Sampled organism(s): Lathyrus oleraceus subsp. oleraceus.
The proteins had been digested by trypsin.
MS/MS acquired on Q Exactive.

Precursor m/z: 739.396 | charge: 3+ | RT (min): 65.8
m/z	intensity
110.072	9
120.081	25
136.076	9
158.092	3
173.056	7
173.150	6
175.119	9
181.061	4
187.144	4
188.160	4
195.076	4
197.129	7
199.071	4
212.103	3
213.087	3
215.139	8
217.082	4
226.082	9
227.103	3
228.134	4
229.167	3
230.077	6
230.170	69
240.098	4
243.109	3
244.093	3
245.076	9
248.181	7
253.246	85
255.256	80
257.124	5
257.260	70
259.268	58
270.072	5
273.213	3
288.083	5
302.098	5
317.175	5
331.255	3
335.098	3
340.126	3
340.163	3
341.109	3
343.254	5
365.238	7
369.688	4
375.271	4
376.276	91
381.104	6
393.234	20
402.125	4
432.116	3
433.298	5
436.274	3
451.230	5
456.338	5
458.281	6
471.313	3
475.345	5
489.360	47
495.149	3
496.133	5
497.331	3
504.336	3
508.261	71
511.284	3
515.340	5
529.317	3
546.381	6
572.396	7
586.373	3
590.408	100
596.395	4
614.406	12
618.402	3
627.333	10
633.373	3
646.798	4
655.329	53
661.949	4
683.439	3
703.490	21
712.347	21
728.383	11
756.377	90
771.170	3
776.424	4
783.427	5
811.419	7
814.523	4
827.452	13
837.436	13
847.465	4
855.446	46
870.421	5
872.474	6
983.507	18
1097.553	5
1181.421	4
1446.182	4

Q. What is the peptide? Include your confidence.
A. (+229.16)-YDFTVQNDGDEITLK(+229.16) [probable]

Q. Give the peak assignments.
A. y3+ = 590.408 | y1+ = 376.276 | b4+ = 756.377 | b2+ = 508.261 | cleaved tag = 230.170 | b3+ = 655.329 | y2+ = 489.360 | b5+ = 855.446 | imm(F) = 120.081 | y4+ = 703.490 | b1+ = 393.234 | b6+ = 983.507 | b5-H2O+ = 837.436 | a5+ = 827.452 | a4+ = 728.383 | a3+ = 627.333 | DE internal = 245.076 | imm(Y) = 136.076 | IT internal = 215.139 | IT-H2O internal = 197.129 | DG internal = 173.056 | y3-H2O+ = 572.396 | a1+ = 365.238 | ND internal = 230.077 | DGD internal = 288.083 | GDE internal = 302.098 | b7+ = 1097.553 | IT-CO internal = 187.144 | NDGD internal = 402.125 | VQ internal = 228.134 | y5-H2O+ = 814.523 | DE-CO internal = 217.082 | QN internal = 243.109

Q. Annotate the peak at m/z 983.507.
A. mz=983.507; ion=b6+; description=the first 6 residues (YDFTVQ), charge 1+